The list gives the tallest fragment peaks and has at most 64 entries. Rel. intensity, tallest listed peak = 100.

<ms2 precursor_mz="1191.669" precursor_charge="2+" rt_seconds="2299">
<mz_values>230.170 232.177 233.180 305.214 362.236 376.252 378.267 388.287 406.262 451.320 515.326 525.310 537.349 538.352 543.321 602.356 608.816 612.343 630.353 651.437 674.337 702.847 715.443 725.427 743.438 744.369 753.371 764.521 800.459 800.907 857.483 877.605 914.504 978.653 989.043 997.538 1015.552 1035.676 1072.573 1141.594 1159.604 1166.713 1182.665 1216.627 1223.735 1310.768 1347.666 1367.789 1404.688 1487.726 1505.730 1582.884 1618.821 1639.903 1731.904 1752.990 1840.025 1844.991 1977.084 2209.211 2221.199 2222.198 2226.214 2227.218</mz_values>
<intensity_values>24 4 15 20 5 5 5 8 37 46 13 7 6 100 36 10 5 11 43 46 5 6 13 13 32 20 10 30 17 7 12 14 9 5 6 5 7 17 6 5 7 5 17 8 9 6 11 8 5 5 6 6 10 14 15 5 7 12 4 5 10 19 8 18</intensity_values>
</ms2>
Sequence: [+304.2071]-THSLGGGTGSGMGTLLISK[+304.2071], probability 0.50; [+304.2071]-THSLGGGTGSGMGTLLLSK[+304.2071], probability 0.50
These differ only by I and L, which have the same mass.
Neutral mass: 2381.323 Da
What each peak is for the first candidate:
y1 451.320
y2 538.352
y3 651.437
y4 764.521
y5 877.605
y6 978.653
y7 1035.676
y8 1166.713
y9 1223.735
y10 1310.768
y11 1367.789
y14 1582.884
y15 1639.903
y16 1752.990
y17 1840.025
y18 1977.084
y18++ 989.043
b1 406.262
b2 543.321
b3 630.353
b4 743.438
b5 800.459
b6 857.483
b7 914.504
b8 1015.552
b9 1072.573
b10 1159.604
b11 1216.627
b11++ 608.816
b12 1347.666
b12++ 674.337
b13 1404.688
b13++ 702.847
b14 1505.730
b14++ 753.371
b15 1618.821
b16 1731.904
b17 1844.991
b2-H2O 525.310
b3-H2O 612.343
b4-H2O 725.427
b8-H2O 997.538
b10-H2O 1141.594
b14-H2O 1487.726
b14-H2O++ 744.369
b15-H2O++ 800.907
a1 378.267
a2 515.326
a3 602.356
a4 715.443
precursor-H2O++ 1182.665
cleaved tag 305.214

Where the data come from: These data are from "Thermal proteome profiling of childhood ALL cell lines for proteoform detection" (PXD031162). Species of origin: Homo sapiens. Sample details: material: cells; health: childhood B cell precursor acute lymphoblastic leukemia; extract: soluble protein after heat treatment; fraction: 56. Enzyme used for proteolysis: trypsin. Acquisition: HCD on Q Exactive HF.